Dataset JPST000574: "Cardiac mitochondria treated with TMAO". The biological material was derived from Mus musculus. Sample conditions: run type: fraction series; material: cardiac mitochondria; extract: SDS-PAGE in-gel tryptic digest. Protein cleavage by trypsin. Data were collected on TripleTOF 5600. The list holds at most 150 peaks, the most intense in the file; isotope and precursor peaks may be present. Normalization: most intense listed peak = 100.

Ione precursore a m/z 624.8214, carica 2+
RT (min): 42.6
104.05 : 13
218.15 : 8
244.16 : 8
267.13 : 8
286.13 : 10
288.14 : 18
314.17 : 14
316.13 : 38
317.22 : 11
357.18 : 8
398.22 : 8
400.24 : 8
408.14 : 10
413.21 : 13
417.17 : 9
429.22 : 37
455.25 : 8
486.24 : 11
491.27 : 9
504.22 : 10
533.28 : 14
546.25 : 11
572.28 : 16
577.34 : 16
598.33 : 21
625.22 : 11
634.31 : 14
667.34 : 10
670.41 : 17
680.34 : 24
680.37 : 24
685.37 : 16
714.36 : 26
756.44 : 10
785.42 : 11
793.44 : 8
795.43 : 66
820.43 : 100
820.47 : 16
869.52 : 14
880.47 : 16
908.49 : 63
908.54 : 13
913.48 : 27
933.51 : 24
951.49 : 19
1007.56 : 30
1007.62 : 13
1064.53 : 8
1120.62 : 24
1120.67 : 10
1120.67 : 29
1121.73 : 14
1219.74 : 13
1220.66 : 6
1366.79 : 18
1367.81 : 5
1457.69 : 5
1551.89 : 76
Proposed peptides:
  (ac)-AAMLGDAIM(ox)VAK (confidence 99%)
Formula: C53H93N13O17S2
Precursor mass error: +2.3 ppm
Explained intensity: 22%
Bond coverage: 7 of 11
Source protein: Atypical kinase COQ8A, mitochondrial (Coq8a, Q60936)
Protein's organism: Mus musculus
Neutral mass: 1247.628 Da
Stretches of unproven order: A1-A2, D6-A7, I8-M9, A11-K12
Matched peaks:
104.05 → immonium M
218.15 → y2+
288.14 → a3+
317.22 → y3+
429.22 → b4+
486.24 → b5+
577.34 → y5+
820.43 → y8+
933.51 → y9+
1064.53 → y10+